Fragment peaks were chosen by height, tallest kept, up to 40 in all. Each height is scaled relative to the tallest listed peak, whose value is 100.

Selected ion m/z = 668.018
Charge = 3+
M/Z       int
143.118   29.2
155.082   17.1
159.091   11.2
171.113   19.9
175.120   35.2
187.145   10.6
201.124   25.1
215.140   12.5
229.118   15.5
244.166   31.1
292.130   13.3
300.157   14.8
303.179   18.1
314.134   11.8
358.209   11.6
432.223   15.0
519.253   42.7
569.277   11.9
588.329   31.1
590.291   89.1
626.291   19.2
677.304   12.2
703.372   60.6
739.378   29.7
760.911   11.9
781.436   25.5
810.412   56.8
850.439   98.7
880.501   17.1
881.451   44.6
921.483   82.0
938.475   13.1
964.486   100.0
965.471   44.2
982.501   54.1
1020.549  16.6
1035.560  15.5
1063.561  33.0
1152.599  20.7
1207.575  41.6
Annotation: y1+ (175.120) | y3+ (303.179) | y4+ (432.223) | y5+ (519.253) | y6+ (590.291) | y7+ (703.372) | y8+ (850.439) | y9+ (921.483) | y10+ (1020.549) | b6+ (626.291) | b7+ (739.378) | b8+ (810.412) | b9+ (881.451) | b10+ (982.501) | b12+ (1152.599) | b10-H2O+ (964.486) | b10-NH3+ (965.471) | b11-H2O+ (1063.561) | int(VA-CO) (143.118) | int(VA) (171.113) | int(TV) (201.124) | int(DI) (229.118) | int(DIA) (300.157)
Peptide matches:
#1 AGRPEDIAATVAFLASEGAR	99%
Mods: none
Molecular formula: C86H140N26O29
Calculated monoisotopic mass: 2001.0280 Da
Cleavages seen: 13 of 19
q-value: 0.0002
Order not shown by the fragments: A1-D6, G18-A19

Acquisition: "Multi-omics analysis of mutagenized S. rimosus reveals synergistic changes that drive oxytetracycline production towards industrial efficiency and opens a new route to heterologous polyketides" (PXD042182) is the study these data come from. Sampled organism(s): Streptomyces rimosus subsp. rimosus. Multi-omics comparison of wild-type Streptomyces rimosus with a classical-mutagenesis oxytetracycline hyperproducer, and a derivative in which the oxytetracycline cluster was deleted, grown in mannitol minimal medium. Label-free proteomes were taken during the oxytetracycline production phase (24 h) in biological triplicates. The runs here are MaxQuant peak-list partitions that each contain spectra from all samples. The sample: material: cells. For digestion, trypsin was used. Data were collected on Q Exactive HF. These are deconvoluted peaks, so an ion of higher charge, the precursor included, can appear at its 1+ m/z.